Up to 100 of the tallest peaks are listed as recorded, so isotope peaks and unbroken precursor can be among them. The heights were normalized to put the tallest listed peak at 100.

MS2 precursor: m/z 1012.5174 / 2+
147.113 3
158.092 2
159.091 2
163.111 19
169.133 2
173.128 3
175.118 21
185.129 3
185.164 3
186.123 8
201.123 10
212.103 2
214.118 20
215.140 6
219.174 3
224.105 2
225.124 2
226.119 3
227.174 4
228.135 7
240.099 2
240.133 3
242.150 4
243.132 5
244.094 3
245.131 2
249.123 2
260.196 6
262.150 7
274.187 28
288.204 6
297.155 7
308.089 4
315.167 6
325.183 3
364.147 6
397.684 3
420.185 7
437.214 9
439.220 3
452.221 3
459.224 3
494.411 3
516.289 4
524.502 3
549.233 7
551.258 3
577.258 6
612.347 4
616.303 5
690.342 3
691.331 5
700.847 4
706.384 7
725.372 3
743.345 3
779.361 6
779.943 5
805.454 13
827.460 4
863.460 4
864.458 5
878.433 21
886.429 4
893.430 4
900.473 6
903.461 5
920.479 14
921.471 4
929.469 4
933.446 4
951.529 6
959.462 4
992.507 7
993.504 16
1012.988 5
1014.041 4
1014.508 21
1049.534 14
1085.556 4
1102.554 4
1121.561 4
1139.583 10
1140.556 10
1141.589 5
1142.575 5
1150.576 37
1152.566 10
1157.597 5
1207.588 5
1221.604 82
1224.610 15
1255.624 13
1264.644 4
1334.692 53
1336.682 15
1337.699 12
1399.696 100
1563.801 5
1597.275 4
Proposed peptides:
#1 NVTFDIIATEDVGIFDVR (99%)
PTMs: none
Chemical formula: C91H142N22O30
Precursor error: -3.0 ppm
Backbone bonds with an ion: 12 of 17
Protein: Ras GTPase-activating-like protein IQGAP2 (IQGAP2, Q13576)
Position in protein: 1505-1522
Interpreted peaks: 158.092 y1-NH3 | 175.118 y1 | 186.123 a2 | 214.118 b2 | 274.187 y2 | 297.155 b3-H2O | 315.167 b3 | 364.147 int TFD | 577.258 b5 | 690.342 b6 | 706.384 y6 | 805.454 y7 | 903.461 y8-NH3 | 920.479 y8 | 1049.534 y9 | 1150.576 y10 | 1221.604 y11 | 1334.692 y12

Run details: The sample material stems from Homo sapiens. Conditions of this sample: material: kidney glomeruli (laser-microdissected, FFPE biopsy); clinical group: minimal change disease. Proteins were proteolysed with trypsin. Recorded on Q Exactive.